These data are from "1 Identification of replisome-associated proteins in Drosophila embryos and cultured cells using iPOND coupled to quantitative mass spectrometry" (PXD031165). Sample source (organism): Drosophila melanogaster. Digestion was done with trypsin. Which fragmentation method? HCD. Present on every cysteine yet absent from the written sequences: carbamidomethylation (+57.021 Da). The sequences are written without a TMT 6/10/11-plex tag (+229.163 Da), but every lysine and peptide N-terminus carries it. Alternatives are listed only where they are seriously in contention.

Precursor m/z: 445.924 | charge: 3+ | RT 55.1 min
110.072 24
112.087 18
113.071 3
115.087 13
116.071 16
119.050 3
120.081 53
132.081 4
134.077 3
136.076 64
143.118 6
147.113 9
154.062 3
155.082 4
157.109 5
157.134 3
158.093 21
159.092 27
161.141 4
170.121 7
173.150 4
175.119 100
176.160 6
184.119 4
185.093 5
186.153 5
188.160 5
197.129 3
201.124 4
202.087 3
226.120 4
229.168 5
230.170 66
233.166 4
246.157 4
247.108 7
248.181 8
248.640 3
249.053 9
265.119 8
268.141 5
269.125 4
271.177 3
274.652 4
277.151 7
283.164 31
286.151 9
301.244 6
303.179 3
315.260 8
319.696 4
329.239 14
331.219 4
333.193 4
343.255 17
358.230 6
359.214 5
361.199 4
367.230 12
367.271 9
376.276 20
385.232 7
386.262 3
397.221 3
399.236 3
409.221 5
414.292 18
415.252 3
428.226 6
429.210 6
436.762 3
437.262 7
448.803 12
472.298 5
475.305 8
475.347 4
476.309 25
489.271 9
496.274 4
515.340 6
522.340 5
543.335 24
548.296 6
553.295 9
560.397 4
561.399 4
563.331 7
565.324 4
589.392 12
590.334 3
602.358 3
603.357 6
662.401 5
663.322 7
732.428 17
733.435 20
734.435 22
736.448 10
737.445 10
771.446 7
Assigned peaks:
175.119	y1
331.219	y2
565.324	y4
283.164	y4 2+
397.221	y6 2+
343.255	b1
414.292	b2
543.335	b3
771.446	b5
157.109	y1-H2O
158.093	y1-NH3
385.232	y3-NH3
548.296	y4-NH3
274.652	y4-NH3 2+
663.322	y5-NH3
315.260	a1
515.340	a3
112.087	Imm-R-NH3
136.076	Imm-Y
230.170	whole tag
Ranked matches:
1. LAEIDYARR: 99%
Cleavages seen: 6 of 8 | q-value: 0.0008 | Protein's organism: Drosophila melanogaster | Precursor neutral mass: 1334.750 Da